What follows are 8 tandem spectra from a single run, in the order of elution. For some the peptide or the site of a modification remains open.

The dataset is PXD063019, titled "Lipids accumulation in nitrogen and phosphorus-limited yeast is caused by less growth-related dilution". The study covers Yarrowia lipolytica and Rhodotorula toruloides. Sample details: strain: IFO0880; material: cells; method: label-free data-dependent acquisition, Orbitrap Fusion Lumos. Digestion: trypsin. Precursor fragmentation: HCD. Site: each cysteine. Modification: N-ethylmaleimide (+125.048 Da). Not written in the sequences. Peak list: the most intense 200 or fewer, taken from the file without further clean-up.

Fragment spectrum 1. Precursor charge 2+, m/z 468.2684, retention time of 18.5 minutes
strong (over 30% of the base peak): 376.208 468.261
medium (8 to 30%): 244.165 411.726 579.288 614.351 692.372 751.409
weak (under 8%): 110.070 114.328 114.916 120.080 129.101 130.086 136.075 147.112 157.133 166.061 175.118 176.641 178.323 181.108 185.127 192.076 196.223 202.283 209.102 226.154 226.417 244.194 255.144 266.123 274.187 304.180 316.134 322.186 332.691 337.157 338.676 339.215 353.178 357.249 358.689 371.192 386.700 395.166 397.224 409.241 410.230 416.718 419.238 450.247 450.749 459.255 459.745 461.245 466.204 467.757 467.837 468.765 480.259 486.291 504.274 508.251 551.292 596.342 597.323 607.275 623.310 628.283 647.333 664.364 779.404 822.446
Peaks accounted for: y1 147.112, y2 244.165, y3 357.249, y4 486.291, y5 614.351, y6 751.409, y6 2+ 376.208, y7 822.446, y7 2+ 411.726, b2 185.127, b3 322.186, b4 450.247, b5 579.288, b6 692.372, y1-H2O 129.101, y1-NH3 130.086, y2-H2O 226.154, y5-H2O 596.342, y5-NH3 597.323, b3-H2O 304.180, b7-NH3 2+ 386.700, a2 157.133, a5 551.292, internal-AH-CO 181.108, internal-AH 209.102, internal-HQ 266.123, internal-QEL 371.192, internal-HQE 395.166, internal-AHQE 466.204, internal-HQEL 508.251, imm H 110.070
Proposed peptide: IAHQELPK
Chance of being right: 0.99

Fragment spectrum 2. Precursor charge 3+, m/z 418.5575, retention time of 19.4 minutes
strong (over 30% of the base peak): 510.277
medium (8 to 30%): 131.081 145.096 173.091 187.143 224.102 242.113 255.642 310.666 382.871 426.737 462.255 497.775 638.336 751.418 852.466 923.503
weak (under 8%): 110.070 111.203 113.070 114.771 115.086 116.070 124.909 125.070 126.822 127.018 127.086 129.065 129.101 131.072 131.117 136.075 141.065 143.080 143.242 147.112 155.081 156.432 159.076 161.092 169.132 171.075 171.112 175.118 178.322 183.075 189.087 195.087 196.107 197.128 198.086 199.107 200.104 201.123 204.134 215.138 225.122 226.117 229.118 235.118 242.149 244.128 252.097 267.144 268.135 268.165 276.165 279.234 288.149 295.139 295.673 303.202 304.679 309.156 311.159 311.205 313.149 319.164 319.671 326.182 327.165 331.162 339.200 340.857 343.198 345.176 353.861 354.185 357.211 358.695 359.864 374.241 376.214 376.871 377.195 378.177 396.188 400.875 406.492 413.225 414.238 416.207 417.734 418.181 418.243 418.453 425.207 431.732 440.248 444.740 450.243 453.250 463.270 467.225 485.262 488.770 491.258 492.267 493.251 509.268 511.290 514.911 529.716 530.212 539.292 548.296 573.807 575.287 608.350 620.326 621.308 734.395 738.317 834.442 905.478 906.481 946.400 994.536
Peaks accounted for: y1 175.118, y2 276.165, y3 413.225, y4 510.277, y4 2+ 255.642, y5 638.336, y5 2+ 319.671, y6 751.418, y6 2+ 376.214, y7 852.466, y7 2+ 426.737, y8 923.503, y8 2+ 462.255, y9 994.536, y9 2+ 497.775, y10 2+ 548.296, b2 159.076, b4 331.162, y4-H2O 492.267, y4-NH3 493.251, y5-H2O 620.326, y5-NH3 621.308, y5-H2O 2+ 310.666, y5-NH3 2+ 311.159, y6-NH3 734.395, y8-H2O 2+ 453.250, y9-H2O 2+ 488.770, y10-H2O 2+ 539.292, b2-H2O 141.065, b3-H2O 242.113, b4-H2O 313.149, a2 131.081, internal-AA-CO 115.086, internal-AA 143.080, internal-TA-CO 145.096, internal-TA-H2O 155.081, internal-ST-CO 161.092, internal-ST-H2O 171.075, internal-TA 173.091, internal-TL-CO 187.143, internal-ST 189.087, internal-TL-H2O 197.128, internal-TL 215.138, internal-QP 226.117, internal-PH 235.118, internal-LQ 242.149, internal-TAA 244.128, internal-LQP 339.200, internal-TLQ 343.198, internal-TAAT 345.176, internal-AATL 357.211, internal-TLQP 440.248, imm H 110.070
Proposed peptide: ASTAATLQPHTR
Chance of being right: 0.99

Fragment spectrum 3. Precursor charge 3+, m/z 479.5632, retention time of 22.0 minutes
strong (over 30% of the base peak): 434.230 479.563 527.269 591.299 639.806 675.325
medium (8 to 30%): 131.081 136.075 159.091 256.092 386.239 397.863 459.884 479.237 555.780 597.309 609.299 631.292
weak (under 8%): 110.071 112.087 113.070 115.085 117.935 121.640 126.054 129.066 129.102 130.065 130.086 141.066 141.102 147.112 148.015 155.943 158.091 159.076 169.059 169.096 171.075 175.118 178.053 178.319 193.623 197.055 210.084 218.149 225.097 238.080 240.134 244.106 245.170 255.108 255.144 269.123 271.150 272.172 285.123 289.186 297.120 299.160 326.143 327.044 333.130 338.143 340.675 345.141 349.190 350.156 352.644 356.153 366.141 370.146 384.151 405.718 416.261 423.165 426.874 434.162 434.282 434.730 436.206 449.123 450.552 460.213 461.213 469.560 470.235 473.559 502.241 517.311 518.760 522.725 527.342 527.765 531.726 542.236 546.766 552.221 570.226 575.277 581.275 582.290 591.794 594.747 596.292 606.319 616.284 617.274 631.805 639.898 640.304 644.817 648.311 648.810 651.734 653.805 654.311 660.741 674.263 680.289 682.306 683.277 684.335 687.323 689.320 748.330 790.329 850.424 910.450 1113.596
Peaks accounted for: y1 175.118, y2 272.172, y6 597.309, y6 2+ 299.160, y8 2+ 405.718, y9 2+ 434.230, y10 2+ 527.269, y11 2+ 555.780, y12 2+ 591.299, y13 2+ 639.806, y13 3+ 426.874, y14 2+ 675.325, y14 3+ 450.552, b2 159.076, b3 256.092, b5 384.151, b6 570.226, y1-NH3 158.091, y2-NH3 255.144, y9-NH3 850.424, y10-NH3 2+ 518.760, y13-NH3 2+ 631.292, b2-H2O 141.066, b3-H2O 238.080, b5-H2O 366.141, b6-H2O 552.221, a2 131.081, a5 356.153, a6 542.236, prec-H2O 3+ 473.559, prec 3+ 479.563, internal-AG 129.066, internal-AD[Dehydrated] 169.059, internal-GW 244.106, internal-GNP 269.123, internal-GGR 271.150, internal-AD[Dehydrated]AG 297.120, internal-PGGN 326.143, imm R-NH3 112.087, imm W 159.091, y9 2+ isotope 434.730, y13 2+ isotope 640.304
Proposed peptide: SAD[Dehydrated]AGWGGRPGGNPR
Chance of being right: 0.90

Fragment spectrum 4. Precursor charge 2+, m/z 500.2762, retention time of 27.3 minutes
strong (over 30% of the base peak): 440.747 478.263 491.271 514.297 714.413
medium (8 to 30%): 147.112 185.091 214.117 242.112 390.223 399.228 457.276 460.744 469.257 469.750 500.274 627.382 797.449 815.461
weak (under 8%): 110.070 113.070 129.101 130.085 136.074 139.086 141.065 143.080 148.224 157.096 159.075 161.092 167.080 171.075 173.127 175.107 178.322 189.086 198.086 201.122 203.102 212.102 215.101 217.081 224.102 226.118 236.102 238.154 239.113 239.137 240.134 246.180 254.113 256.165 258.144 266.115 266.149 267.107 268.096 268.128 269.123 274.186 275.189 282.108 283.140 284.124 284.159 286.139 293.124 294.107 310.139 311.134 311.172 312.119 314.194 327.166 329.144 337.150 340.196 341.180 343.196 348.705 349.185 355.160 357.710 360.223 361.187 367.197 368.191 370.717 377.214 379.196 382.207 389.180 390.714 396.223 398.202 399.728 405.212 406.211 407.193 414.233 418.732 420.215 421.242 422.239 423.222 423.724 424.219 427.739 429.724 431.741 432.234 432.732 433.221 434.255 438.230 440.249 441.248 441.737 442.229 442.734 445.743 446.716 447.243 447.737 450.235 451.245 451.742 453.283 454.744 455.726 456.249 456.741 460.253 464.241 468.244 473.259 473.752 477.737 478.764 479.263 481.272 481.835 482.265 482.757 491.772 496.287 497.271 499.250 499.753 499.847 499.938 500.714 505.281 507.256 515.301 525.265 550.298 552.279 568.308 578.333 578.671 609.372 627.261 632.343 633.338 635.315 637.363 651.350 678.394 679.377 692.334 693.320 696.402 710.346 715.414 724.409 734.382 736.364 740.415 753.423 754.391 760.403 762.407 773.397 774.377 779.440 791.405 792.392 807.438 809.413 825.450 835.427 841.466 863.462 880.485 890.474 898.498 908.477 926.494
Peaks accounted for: y1 147.112, y2 246.180, y3 360.223, y4 457.276, y5 514.297, y6 627.382, y6 2+ 314.194, y7 714.413, y7 2+ 357.710, y8 797.449, y8 2+ 399.228, y9 898.498, b2 203.102, b3 286.139, y1-H2O 129.101, y1-NH3 130.085, y3-NH3 343.196, y4-NH3 440.249, y5-NH3 497.271, y7-H2O 696.402, y7-H2O 2+ 348.705, y8-H2O 779.440, y8-H2O 2+ 390.223, y8-NH3 2+ 390.714, y9-H2O 880.485, y9-H2O 2+ 440.747, b2-H2O 185.091, b3-H2O 268.128, b4-H2O 355.160, b5-H2O 468.244, b6-H2O 525.265, b8-H2O 736.364, b9-H2O 835.427, a2 175.107, a3 258.144, prec-H2O 2+ 491.271, prec 2+ 500.274, internal-T[Dehydrated]S-CO 143.080, internal-T[Dehydrated]S 171.075, internal-SL-CO 173.127, internal-SL 201.122, internal-PN 212.102, internal-NV 214.117, internal-T[Dehydrated]SL-H2O 266.149, internal-GPN 269.123, internal-T[Dehydrated]SL 284.159, internal-PNV 311.172, internal-T[Dehydrated]SLG 341.180, internal-GPNV 368.191, internal-LGPN 382.207, y8 2+ isotope 399.728, y9-H2O 2+ isotope 441.248, prec-H2O 2+ isotope 491.772, y5 isotope 515.301, y7 isotope 715.414
Proposed peptide: TTT[Dehydrated]SLGPNVK
Chance of being right: 0.70
Runners-up: TT[Dehydrated]TSLGPNVK 0.15
Too few site-determining ions to place the modification firmly.

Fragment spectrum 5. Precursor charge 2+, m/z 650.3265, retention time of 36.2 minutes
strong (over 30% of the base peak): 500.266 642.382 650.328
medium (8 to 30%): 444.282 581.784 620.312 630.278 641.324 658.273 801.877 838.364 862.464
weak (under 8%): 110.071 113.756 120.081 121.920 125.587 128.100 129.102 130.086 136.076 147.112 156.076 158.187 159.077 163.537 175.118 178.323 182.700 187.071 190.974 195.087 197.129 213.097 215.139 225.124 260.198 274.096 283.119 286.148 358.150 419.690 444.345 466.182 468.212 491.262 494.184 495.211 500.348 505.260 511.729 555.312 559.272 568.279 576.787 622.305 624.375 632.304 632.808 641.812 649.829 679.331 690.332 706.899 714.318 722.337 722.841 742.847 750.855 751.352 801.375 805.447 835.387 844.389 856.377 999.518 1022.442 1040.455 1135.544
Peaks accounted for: y1 147.112, y2 260.198, y4 444.282, y6 642.382, y7 805.447, y8 862.464, y9 999.518, y9 2+ 500.266, y10 2+ 576.787, b4 495.211, b5 658.273, b7 856.377, b9 1040.455, y1-H2O 129.102, y1-NH3 130.086, y6-H2O 624.375, y9-H2O 2+ 491.262, b2-H2O 283.119, b7-H2O 838.364, b7-H2O 2+ 419.690, b8-H2O 2+ 468.212, b9-H2O 1022.442, b9-H2O 2+ 511.729, b10-H2O 1135.544, b10-H2O 2+ 568.279, a5 630.278, prec-H2O 2+ 641.324, prec-NH3 2+ 641.812, prec 2+ 650.328, internal-HG 195.087, internal-HGY 358.150, imm H 110.071, imm F 120.081, imm Y 136.076
Proposed peptide: FH[Oxidation]HGYPTPSLK
Chance of being right: 0.75

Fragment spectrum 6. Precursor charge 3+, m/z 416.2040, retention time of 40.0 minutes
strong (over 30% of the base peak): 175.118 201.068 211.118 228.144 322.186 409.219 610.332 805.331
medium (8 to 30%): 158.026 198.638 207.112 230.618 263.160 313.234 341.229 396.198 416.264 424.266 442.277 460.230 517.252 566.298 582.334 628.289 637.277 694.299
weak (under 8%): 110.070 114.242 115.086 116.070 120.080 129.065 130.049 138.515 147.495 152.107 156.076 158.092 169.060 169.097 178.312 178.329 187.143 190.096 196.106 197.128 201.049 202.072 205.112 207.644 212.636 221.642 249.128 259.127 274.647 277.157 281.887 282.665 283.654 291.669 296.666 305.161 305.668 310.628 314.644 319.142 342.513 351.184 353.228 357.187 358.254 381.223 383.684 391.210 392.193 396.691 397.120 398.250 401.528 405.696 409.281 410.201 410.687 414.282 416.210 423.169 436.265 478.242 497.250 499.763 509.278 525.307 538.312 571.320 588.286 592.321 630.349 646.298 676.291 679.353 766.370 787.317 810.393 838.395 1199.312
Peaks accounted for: y1 175.118, y2 322.186, y3 409.219, y3 2+ 205.112, y4 637.277, y4 2+ 319.142, y5 694.299, y6 805.331, y9 2+ 588.286, b2 228.144, b3 341.229, b4 442.277, b4 2+ 221.642, b5 2+ 277.157, b6 610.332, b6 2+ 305.668, b7 838.395, y1-NH3 158.092, y2-NH3 305.161, y3-H2O 391.210, y3-NH3 392.193, y3-H2O 2+ 196.106, y4-NH3 2+ 310.628, y5-H2O 676.291, y6-H2O 787.317, b2-NH3 211.118, b4-H2O 424.266, b4-H2O 2+ 212.636, b6-H2O 592.321, b6-H2O 2+ 296.666, b7-H2O 2+ 410.687, a3 313.234, a4 414.282, a6 582.334, a7 810.393, prec-H2O 3+ 410.201, internal-E[Dehydrated]G 169.060, internal-E[Dehydrated]GC 397.120, imm F 120.080
Proposed peptide: ARLTE[Dehydrated]GCSFR
Chance of being right: 0.90

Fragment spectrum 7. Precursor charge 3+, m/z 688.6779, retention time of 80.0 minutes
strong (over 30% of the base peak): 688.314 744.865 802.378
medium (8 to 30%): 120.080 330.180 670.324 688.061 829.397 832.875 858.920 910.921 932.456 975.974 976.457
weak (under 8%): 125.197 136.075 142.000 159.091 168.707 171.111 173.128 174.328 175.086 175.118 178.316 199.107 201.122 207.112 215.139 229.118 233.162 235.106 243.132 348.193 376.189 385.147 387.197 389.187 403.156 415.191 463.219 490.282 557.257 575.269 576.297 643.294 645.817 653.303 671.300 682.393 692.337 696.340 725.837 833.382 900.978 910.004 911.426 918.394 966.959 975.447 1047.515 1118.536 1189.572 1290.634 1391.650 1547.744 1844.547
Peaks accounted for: y1 175.118, y4 490.282, y6 692.337, y7 829.397, y8 976.457, y9 1047.515, y10 1118.536, y11 1189.572, y12 1290.634, y12 2+ 645.817, y13 1391.650, y13 2+ 696.340, y14 2+ 744.865, y15 2+ 802.378, y16 2+ 858.920, y17 2+ 932.456, y18 2+ 975.974, b2 201.122, b3 348.193, b5 576.297, y18-H2O 2+ 966.959, b3-H2O 330.180, a2 173.128, internal-PT-CO 171.111, internal-PT 199.107, internal-SF-CO 207.112, internal-LD 229.118, internal-SF 235.106, internal-FLD 376.189, internal-SFLD 463.219, imm F 120.080
Proposed peptide: ISFLDPTTAAAFHSDALMR
Chance of being right: 0.99

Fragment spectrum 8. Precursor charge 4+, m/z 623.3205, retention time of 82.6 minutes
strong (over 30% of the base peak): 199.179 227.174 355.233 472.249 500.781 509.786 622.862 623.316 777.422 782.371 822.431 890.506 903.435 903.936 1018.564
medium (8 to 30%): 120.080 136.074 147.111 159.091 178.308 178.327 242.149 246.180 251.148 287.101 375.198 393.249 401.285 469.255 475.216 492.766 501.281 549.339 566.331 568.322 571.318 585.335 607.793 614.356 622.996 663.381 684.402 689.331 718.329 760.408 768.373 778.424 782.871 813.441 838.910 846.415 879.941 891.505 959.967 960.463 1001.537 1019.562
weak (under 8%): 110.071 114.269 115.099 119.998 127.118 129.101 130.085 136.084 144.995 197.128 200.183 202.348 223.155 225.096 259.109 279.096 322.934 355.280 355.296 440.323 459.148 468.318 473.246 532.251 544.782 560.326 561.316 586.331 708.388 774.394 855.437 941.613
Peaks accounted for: y1 147.111, y4 375.198, y5 472.249, y6 571.318, y7 684.402, y8 813.441, y14 2+ 822.431, y15 2+ 879.941, b2 251.148, b4 469.255, b5 568.322, b7 846.415, b10 2+ 607.793, b11 2+ 689.331, b12 2+ 782.371, b13 2+ 838.910, b14 2+ 903.435, b15 2+ 959.967, y1-H2O 129.101, y1-NH3 130.085, a2 223.155, internal-VYDP 475.216, internal-PDRY 532.251, internal-PDRYW 718.329, imm H 110.071, imm F 120.080, imm Y 136.074, imm W 159.091, b12 2+ isotope 782.871, b14 2+ isotope 903.936, b15 2+ isotope 960.463
Proposed peptide: HIAFVYDPDRYWIEIVPNGGK picked at isotope +1
Chance of being right: 0.99